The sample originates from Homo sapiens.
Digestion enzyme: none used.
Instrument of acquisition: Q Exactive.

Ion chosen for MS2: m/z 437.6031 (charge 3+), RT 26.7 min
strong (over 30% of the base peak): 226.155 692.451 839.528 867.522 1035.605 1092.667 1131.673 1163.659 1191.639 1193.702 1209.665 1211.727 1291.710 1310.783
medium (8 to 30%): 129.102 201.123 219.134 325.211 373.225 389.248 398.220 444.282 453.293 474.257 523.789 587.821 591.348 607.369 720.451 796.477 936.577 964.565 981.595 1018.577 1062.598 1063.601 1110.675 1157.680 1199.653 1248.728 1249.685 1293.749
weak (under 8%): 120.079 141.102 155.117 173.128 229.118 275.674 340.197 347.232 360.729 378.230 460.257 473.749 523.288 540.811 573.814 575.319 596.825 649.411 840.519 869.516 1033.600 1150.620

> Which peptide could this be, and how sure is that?
APRKPGIFPKTV - 99%

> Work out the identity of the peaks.
* 120.079 = imm. F
* 141.102 = a2
* 201.123 = y2-18
* 219.134 = y2
* 275.674 = b5^2+
* 347.232 = y3
* 360.729 = b7^2+
* 373.225 = int FPK
* 444.282 = y4
* 453.293 = b4
* 591.348 = y5
* 607.369 = b6
* 649.411 = int PRKPGI
* 720.451 = b7
* 839.528 = a8
* 867.522 = b8
* 936.577 = a9
* 964.565 = b9
* 1092.667 = b10
* 1193.702 = b11

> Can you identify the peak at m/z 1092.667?
m/z 1092.667 = b10; the first 10 residues (APRKPGIFPK), charge 1+.

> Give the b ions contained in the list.
b4, b5, b6, b7, b8, b9, b10 and b11.